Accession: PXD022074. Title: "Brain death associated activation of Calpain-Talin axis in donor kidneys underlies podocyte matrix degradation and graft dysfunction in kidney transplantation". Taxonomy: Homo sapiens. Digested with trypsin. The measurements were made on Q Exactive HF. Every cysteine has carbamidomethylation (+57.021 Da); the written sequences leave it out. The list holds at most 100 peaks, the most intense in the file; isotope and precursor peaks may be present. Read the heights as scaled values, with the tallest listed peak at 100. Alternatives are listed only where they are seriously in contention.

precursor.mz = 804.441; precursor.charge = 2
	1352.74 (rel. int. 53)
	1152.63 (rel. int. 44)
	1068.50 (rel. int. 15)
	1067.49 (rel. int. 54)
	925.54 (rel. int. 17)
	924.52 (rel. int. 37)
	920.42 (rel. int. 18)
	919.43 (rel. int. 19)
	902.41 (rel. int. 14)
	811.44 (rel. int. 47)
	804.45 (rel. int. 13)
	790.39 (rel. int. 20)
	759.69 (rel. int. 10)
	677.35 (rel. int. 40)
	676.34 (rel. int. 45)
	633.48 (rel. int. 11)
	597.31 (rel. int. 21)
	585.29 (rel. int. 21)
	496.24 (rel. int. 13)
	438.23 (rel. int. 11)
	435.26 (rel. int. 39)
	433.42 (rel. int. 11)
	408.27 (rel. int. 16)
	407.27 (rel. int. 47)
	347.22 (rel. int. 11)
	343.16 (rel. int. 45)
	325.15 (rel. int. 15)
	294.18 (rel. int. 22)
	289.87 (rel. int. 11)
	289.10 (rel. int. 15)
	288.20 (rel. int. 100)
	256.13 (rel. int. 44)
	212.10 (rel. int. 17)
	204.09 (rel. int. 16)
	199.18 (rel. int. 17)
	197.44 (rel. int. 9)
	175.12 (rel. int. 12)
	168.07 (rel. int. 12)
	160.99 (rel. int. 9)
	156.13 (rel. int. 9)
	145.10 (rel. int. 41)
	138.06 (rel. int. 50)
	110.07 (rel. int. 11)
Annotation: 288.20 (y2) | 1352.74 (y12) | 811.44 (y7) | 343.16 (b3) | 256.13 (b2) | 1152.63 (y10) | 924.52 (y8) | 597.31 (y5) | 585.29 (b5) | 925.54 (y8 iso1) | 325.15 (b3-H2O) | 804.45 (precursor^2+) | 175.12 (y1) | 438.23 (b4-H2O) | 110.07 (imm H)
Candidates:
* (+26)-TQSIEVLTLHGDIR | 0.80
Measured neutral mass: 1606.867 Da